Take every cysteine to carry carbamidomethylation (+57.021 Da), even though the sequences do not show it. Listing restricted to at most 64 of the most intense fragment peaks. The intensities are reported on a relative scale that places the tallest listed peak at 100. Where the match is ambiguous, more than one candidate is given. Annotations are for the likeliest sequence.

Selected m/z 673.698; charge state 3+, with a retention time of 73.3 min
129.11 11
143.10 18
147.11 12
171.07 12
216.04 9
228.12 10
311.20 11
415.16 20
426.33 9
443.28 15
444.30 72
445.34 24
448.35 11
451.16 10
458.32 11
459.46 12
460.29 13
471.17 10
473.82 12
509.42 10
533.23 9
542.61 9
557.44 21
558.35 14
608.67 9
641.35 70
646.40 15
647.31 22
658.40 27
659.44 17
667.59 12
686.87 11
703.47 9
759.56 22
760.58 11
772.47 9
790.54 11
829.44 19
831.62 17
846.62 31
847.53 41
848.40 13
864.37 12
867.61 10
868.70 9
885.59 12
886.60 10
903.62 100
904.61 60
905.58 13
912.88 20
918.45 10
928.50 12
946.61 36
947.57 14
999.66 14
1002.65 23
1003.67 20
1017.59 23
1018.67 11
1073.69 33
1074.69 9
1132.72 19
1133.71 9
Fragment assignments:
y1 +K 147.11
y4 +PTV 444.30
y5 +L 557.44
y6 +T 658.40
y7 +T 759.56
y8 +S 846.62
y9 +G 903.62
y10 +V 1002.65
y11 +A 1073.69
b2 +AG 129.11
b6 533.23
b7 +L 646.40
b8 +G 703.47
b9 +S 790.54
b10 +G 847.53
b11^2 +V 473.82
b12 +A 1017.59
b12^2 509.42
y4-H2O 426.33
y9-H2O 885.59
b5-H2O 458.32
a5 448.35
y17^2 or b9-H2O 772.47
y4+i 445.34
y7+i 760.58
b10+i 848.40
y9+i 904.61
b12+i 1018.67
y11+i 1074.69
Putative peptide: AGM[Oxidation]SLGLGSGVAVGSTTLPTVK
How sure: near certain, 99%
Molecular formula: C86H151N23O30S
Matched intensity: 55%
Backbone bonds with an ion: 15 of 21
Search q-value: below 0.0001
Protein: Rhoptry metalloprotease toxolysin TLN1 (TLN1, S8G9G0)
Position in protein: 662-683
Organism: Toxoplasma gondii
Residues whose order the peaks leave open: A1-G2, M3-G6, P19-V21

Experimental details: Sample origin: Toxoplasma gondii. The digesting enzyme was trypsin. Measurements were performed with Orbitrap Eclipse as the instrument. Fragment masses are of low resolution, good to about 0.5 m/z.